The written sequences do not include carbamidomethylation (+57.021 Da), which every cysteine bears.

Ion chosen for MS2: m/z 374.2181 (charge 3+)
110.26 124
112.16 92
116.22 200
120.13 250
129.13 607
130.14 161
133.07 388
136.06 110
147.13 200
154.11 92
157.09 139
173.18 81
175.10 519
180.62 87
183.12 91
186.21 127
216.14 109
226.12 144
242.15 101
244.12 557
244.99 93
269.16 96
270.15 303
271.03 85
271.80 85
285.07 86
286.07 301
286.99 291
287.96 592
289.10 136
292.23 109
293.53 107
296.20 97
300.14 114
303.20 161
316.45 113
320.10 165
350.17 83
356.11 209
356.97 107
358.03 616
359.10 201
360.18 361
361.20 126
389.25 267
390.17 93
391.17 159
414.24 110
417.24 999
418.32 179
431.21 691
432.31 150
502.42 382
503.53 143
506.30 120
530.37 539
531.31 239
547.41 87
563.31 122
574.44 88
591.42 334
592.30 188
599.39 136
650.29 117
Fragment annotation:
ion	m/z
y1 +R	175.10
y2 +K	303.20
y3 +G	360.18
y4 +A	431.21
y4++	216.14
y5 +C	591.42
y5++	296.20
b2 +RL	270.15
b3 +F	417.24
b4 +L	530.37
y1-H2O	157.09
a1	129.13
a2	242.15
a3	389.25
immonium F	120.13
y3 iso1	361.20
b3 iso1	418.32
y4 iso1	432.31
b4 iso1	531.31
ID: RLFLCAGKR
Match probability: 0.99
PTMs: only the fixed ones | Chemical formula: C49H85N17O11S | Calculated mass: 1119.6335 Da | Mass error: -0.9 ppm | Cleavages seen: 7 of 8 | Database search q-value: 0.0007 | Observed mass: 1119.632 Da | Residues whose order the peaks leave open: R1-L2

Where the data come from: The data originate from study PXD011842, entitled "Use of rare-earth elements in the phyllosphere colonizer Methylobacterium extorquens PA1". The analysed material came from Methylorubrum extorquens PA1. Conditions of this sample: strain: PA1; material: bacterial cells; setting: in planta (Arabidopsis thaliana phyllosphere). Enzyme used for proteolysis: trypsin. Fragmentation by HCD; spectra measured on Orbitrap Fusion. MS2 resolution: low (0.5 m/z tolerance).